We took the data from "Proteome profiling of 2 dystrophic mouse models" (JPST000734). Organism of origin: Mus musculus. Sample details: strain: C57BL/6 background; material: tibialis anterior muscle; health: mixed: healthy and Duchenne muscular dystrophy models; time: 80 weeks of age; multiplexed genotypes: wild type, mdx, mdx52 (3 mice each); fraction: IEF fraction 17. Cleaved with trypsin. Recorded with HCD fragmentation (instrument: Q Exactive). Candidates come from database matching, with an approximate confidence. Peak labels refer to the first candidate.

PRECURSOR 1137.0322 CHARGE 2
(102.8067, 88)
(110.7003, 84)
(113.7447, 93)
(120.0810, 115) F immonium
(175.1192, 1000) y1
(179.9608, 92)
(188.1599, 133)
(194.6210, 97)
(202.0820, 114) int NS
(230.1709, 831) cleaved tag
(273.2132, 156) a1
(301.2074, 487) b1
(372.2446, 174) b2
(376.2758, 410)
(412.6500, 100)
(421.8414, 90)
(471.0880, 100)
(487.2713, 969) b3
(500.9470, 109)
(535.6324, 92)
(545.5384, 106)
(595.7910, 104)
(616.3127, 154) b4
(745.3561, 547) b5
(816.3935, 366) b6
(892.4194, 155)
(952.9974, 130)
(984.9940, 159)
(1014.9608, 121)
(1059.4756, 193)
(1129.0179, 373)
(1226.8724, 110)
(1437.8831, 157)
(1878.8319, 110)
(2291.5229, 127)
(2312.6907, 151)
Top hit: [+229.1629]-AADEEAFEDNSEEYIRR (90%)
Molecular formula: C93[13C]4H146N25[15N]O37 | Monoisotopic mass: 2272.0447 Da | Matched intensity: 59% | Backbone bonds with an ion: 7 of 16 | From protein: Exportin-2 (Cse1l, Q9ERK4) | Protein positions: 356-372 | Neutral mass: 2272.050 Da